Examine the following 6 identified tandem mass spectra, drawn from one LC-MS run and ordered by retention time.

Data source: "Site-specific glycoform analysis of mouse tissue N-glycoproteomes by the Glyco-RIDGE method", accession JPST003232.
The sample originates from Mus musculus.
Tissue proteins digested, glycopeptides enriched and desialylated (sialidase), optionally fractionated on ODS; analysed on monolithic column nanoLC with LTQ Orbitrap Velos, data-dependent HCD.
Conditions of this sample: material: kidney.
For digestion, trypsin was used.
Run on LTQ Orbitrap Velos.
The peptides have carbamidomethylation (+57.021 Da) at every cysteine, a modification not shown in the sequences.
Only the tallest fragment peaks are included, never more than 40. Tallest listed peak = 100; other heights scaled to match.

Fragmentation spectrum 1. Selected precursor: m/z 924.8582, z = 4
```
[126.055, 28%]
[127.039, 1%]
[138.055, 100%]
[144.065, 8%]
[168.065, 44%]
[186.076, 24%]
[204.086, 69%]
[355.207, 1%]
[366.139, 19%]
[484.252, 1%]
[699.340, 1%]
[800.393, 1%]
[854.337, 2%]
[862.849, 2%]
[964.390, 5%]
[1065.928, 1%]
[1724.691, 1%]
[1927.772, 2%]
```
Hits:
1) TNSCCSTNTSQEAHK with an N-glycan of about 1972 Da, composition not settled	90%
Marked peaks:
m/z 138.055: HexNAc fragment oxonium
m/z 144.065: HexNAc fragment oxonium
m/z 168.065: HexNAc-2H2O oxonium
m/z 186.076: HexNAc-H2O oxonium
m/z 204.086: HexNAc oxonium
m/z 355.207: y3
m/z 366.139: HexHexNAc oxonium
m/z 484.252: y4
m/z 699.340: y6
m/z 800.393: y7
m/z 862.849: Y0++
m/z 964.390: Y1++
m/z 1065.928: Y2++
m/z 1724.691: Y0
m/z 1927.772: Y1

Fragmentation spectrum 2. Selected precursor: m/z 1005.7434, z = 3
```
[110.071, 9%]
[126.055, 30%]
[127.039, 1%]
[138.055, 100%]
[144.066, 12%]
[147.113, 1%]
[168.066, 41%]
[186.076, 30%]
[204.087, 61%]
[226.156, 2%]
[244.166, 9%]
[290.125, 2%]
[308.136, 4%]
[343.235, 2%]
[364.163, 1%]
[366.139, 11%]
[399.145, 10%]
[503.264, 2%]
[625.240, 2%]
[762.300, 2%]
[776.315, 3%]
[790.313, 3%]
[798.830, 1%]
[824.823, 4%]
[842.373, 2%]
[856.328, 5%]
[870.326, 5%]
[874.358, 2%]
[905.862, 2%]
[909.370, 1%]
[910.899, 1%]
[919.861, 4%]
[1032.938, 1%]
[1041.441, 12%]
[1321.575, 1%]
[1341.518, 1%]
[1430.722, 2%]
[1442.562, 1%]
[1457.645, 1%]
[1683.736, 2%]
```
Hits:
1) TCHPEHFQCTSGHCVPK and O-linked sugar of composition HexNAc3Hex2 (+933.344 Da), position not fixed by the fragments	90%
Marked peaks:
m/z 110.071: imm H
m/z 138.055: HexNAc fragment oxonium
m/z 144.066: HexNAc fragment oxonium
m/z 147.113: y1
m/z 168.066: HexNAc-2H2O oxonium
m/z 186.076: HexNAc-H2O oxonium
m/z 204.087: HexNAc oxonium
m/z 226.156: y2-H2O
m/z 244.166: y2
m/z 343.235: y3
m/z 364.163: HPE internal
m/z 366.139: HexHexNAc oxonium
m/z 399.145: b3
m/z 503.264: y4
m/z 625.240: b5
m/z 762.300: b6
m/z 790.313: b13++
m/z 842.373: y14++
m/z 870.326: b14++
m/z 909.370: b7
m/z 910.899: y15++
m/z 919.861: b15++
m/z 1041.441: Y0++
m/z 1442.562: b12
m/z 1457.645: y12
m/z 1683.736: y14

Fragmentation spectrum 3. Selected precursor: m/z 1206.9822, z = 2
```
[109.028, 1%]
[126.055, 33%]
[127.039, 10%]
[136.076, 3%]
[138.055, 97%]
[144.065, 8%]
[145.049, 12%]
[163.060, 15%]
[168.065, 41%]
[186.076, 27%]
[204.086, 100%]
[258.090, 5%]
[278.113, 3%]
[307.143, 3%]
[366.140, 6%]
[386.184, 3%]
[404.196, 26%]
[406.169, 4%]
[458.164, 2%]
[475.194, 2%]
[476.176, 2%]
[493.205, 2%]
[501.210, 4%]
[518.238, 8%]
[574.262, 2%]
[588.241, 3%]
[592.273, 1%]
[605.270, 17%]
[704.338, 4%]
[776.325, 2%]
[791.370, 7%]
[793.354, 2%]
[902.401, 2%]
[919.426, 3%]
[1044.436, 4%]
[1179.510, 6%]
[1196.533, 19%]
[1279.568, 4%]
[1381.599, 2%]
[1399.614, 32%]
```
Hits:
1) YN[Glycan:HexNAc2Hex5]QSVSNPCK	90%
Matched intensity: 83%
Backbone bonds with an ion: 7 of 9
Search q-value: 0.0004
Marked peaks:
m/z 136.076: imm Y
m/z 138.055: HexNAc fragment oxonium
m/z 144.065: HexNAc fragment oxonium
m/z 168.065: HexNAc-2H2O oxonium
m/z 186.076: HexNAc-H2O oxonium
m/z 204.086: HexNAc oxonium
m/z 258.090: PC internal
m/z 278.113: b2
m/z 307.143: y2
m/z 366.140: HexHexNAc oxonium
m/z 386.184: y3-H2O
m/z 404.196: y3
m/z 406.169: b3
m/z 475.194: b4-H2O
m/z 476.176: b4-NH3
m/z 493.205: b4
m/z 501.210: y4-NH3
m/z 518.238: y4
m/z 574.262: b5-H2O
m/z 588.241: y5-NH3
m/z 592.273: b5
m/z 605.270: y5
m/z 704.338: y6
m/z 776.325: b7-NH3
m/z 791.370: y7
m/z 793.354: b7
m/z 902.401: y8-NH3
m/z 919.426: y8
m/z 1196.533: Y0
m/z 1399.614: Y1

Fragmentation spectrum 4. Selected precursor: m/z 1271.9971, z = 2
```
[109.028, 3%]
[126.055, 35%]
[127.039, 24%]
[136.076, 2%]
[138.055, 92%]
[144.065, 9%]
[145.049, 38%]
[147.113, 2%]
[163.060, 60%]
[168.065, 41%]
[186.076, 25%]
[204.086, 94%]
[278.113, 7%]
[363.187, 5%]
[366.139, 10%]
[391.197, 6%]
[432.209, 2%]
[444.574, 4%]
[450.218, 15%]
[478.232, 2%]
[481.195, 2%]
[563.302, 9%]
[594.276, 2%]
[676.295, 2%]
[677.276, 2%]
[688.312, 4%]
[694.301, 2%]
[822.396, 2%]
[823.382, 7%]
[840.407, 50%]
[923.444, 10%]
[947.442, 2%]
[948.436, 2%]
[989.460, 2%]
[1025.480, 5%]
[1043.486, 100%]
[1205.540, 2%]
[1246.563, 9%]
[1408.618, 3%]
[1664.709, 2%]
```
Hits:
1) YN[Glycan:HexNAc2Hex8]ISSEK	90%
Matched intensity: 70%
Backbone bonds with an ion: 4 of 6
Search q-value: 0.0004
Marked peaks:
m/z 136.076: imm Y
m/z 138.055: HexNAc fragment oxonium
m/z 144.065: HexNAc fragment oxonium
m/z 147.113: y1
m/z 168.065: HexNAc-2H2O oxonium
m/z 186.076: HexNAc-H2O oxonium
m/z 204.086: HexNAc oxonium
m/z 278.113: b2
m/z 363.187: y3
m/z 366.139: HexHexNAc oxonium
m/z 391.197: b3
m/z 432.209: y4-H2O
m/z 450.218: y4
m/z 478.232: b4
m/z 563.302: y5
m/z 676.295: b6-H2O
m/z 677.276: b6-NH3
m/z 694.301: b6
m/z 840.407: Y0
m/z 1043.486: Y1
m/z 1246.563: Y2
m/z 1408.618: Y3

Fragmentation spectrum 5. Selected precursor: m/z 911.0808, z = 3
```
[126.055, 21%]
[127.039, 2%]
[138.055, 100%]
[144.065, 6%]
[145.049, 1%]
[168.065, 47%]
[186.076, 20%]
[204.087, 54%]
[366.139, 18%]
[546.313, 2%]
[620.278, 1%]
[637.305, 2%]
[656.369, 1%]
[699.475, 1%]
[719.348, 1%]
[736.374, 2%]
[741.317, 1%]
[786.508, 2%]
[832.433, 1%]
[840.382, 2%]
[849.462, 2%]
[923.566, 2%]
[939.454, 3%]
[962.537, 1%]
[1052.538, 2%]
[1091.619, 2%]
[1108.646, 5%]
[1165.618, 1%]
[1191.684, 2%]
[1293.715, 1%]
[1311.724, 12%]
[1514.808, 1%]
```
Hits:
1) AN[Glycan:HexNAc4Hex5]HSGAVVLLK	90%
Matched intensity: 87%
Backbone bonds with an ion: 7 of 10
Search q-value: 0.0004
Marked peaks:
m/z 138.055: HexNAc fragment oxonium
m/z 144.065: HexNAc fragment oxonium
m/z 168.065: HexNAc-2H2O oxonium
m/z 186.076: HexNAc-H2O oxonium
m/z 204.087: HexNAc oxonium
m/z 366.139: HexHexNAc oxonium
m/z 620.278: b7-NH3
m/z 637.305: b7
m/z 656.369: Y1++
m/z 699.475: y7
m/z 719.348: b8-NH3
m/z 736.374: b8
m/z 786.508: y8
m/z 832.433: b9-NH3
m/z 849.462: b9
m/z 923.566: y9
m/z 962.537: b10
m/z 1108.646: Y0
m/z 1311.724: Y1
m/z 1514.808: Y2

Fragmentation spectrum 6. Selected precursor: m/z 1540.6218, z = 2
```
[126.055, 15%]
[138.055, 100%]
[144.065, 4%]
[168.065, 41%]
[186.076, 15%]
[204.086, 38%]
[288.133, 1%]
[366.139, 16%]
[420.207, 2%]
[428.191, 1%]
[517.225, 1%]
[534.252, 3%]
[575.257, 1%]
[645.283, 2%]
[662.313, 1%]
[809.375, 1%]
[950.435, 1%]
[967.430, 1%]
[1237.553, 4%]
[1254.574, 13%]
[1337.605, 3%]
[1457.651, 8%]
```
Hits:
1) TWSAFQN[Glycan:HexNAc5Hex5]GTDK	90%
Matched intensity: 92%
Backbone bonds with an ion: 5 of 10
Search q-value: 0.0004
Marked peaks:
m/z 138.055: HexNAc fragment oxonium
m/z 144.065: HexNAc fragment oxonium
m/z 168.065: HexNAc-2H2O oxonium
m/z 186.076: HexNAc-H2O oxonium
m/z 204.086: HexNAc oxonium
m/z 288.133: b2
m/z 366.139: HexHexNAc oxonium
m/z 420.207: y4
m/z 428.191: b4-H2O
m/z 517.225: y5-NH3
m/z 534.252: y5
m/z 575.257: b5-H2O
m/z 645.283: y6-NH3
m/z 662.313: y6
m/z 809.375: y7
m/z 950.435: y9-NH3
m/z 967.430: y9
m/z 1254.574: Y0
m/z 1457.651: Y1